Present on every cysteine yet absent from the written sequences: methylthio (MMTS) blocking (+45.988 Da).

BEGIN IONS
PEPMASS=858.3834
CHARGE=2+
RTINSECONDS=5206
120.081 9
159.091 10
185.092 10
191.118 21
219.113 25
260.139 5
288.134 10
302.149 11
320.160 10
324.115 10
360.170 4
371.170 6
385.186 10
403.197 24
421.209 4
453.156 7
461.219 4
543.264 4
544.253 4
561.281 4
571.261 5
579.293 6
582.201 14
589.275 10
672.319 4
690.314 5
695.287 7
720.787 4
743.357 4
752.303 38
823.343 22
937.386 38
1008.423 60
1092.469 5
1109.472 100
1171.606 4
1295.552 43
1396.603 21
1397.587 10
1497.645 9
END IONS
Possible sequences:
1. AFTTWTANAGIEECR	99%
Formula: C73H110N20O24S2
Precursor mass error: +4.6 ppm
Share of listed intensity explained: 84%
Organism: Rattus norvegicus
Observed mass: 1714.752 Da
Stretches of unproven order: A1-F2, C14-R15
Fragment assignments: imm F (120.081), imm W (159.091), a(2) (191.118), b(2) (219.113), int(TW-28) (260.139), int(TW) (288.134), b(3)-18 (302.149), b(3) (320.160), y(2) (324.115), b(4)-18 (403.197), b(4) (421.209), y(3) (453.156), y(4) (582.201), b(5)-18 (589.275), y(5) (695.287), y(6) (752.303), y(7) (823.343), y(8) (937.386), y(9) (1008.423), y(10) (1109.472), y(11) (1295.552), y(12) (1396.603), y(13) (1497.645)

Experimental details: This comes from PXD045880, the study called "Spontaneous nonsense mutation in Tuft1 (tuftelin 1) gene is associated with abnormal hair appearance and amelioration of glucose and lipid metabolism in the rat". The sample was sourced from Rattus norvegicus. The sample: strain: BXH6 recombinant inbred; material: liver; genotype: Tuft1 nonsense mutant. The peptides result from digestion with trypsin. These are HCD spectra acquired on Orbitrap Exploris 480.